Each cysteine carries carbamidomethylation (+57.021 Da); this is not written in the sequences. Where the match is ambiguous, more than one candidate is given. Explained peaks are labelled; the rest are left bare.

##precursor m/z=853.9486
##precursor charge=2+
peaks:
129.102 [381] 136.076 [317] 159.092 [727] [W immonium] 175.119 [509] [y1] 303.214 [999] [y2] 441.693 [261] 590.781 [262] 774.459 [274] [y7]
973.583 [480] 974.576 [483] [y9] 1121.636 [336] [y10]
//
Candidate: LNGDWFSIVVASDKR
Conf.: strong
Mods: none
Measured neutral mass: 1705.883 Da
Order not shown by the fragments: L1-W5, S7-I8, V9-D13

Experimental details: The specimen is from Rattus norvegicus. Conditions of this sample: method: nanoLC-MS/MS, data-dependent acquisition, label-free. Proteolysis: trypsin.